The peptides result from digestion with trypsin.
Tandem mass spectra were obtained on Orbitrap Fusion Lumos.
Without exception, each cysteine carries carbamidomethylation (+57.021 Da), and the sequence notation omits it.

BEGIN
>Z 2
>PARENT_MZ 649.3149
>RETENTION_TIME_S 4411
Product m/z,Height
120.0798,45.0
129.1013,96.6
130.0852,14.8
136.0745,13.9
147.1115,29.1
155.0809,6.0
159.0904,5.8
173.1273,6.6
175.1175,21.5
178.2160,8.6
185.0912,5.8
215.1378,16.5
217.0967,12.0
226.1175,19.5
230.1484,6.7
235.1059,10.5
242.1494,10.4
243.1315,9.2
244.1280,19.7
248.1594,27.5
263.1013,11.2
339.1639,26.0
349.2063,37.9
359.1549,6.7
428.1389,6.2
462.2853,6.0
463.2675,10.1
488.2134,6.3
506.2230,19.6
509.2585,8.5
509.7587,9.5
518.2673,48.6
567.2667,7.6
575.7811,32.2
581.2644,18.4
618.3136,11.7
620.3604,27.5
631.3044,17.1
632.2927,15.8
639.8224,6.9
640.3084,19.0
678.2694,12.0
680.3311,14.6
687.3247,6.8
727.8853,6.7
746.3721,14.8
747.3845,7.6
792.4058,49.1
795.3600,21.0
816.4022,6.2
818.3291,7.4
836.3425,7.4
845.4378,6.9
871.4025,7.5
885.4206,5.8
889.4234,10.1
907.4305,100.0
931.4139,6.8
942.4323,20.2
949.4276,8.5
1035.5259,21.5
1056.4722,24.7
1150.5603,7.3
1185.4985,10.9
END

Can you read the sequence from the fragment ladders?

The precursor at m/z 649.3149, charge 2+, has a neutral mass of 1296.615 Da.

For the y series, read from the C-terminus and start from water plus a proton (19.018):
y1 147.1115: +128.0937 = K
y2 248.1594: +101.0479 = T
y3 349.2063: +101.0469 = T
y4 462.2853: +113.0790 = L/I
y6 620.3604: +158.0751 = perhaps A + S, or G + T (order unknown)
y8 792.4058: +172.0454 = perhaps D + G (order unknown)
y9 907.4305: +115.0247 = D
y10 1035.5259: +128.0954 = K
y11 1150.5603: +115.0344 = D
What is left from the last y ion to MH+: 147.06 = F

Stepping through the b ions from the N-terminus, beginning from a proton (1.007):
b2 263.1013: +262.0940 = perhaps D + F, or M + M (order unknown)
b4 506.2230: +243.1217 = perhaps D + K, or R + S (order unknown)
b6 678.2694: +172.0464 = perhaps D + G (order unknown)
b8 836.3425: +158.0731 = perhaps A + S, or G + T (order unknown)
b9 949.4276: +113.0851 = L/I
What remains between the final b ion and the whole peptide (MH+, less water)? 330.18 = unidentified residues

Partial sequence: FDKD(172.0464 Da)(158.0731 Da)LTTK. Mass does not tell L from I, so L stands for either.

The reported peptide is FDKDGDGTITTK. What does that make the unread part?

The gap of 172.0464 is GD, calculated 172.048.
The gap of 158.0731 is GT, calculated 158.069.
The peptide's calculated mass is 1296.620 Da.

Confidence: near certain, 99%
What each peak is: 147.1115 = y1, 248.1594 = y2, 349.2063 = y3, 462.2853 = y4, 620.3604 = y6, 792.4058 = y8, 907.4305 = y9, 1035.5259 = y10, 518.2673 = y10^2+, 1150.5603 = y11, 575.7811 = y11^2+, 263.1013 = b2, 506.2230 = b4, 678.2694 = b6, 836.3425 = b8, 949.4276 = b9, 129.1013 = y1-H2O, 130.0852 = y1-NH3, 230.1484 = y2-H2O, 889.4234 = y9-H2O, 509.2585 = y10-H2O^2+, 509.7587 = y10-NH3^2+, 488.2134 = b4-H2O, 818.3291 = b8-H2O, 931.4139 = b9-H2O, 235.1059 = a2, 640.3084 = p-H2O^2+, 215.1378 = int(TI), 244.1280 = int(DK), 359.1549 = int(DKD), 120.0798 = imm F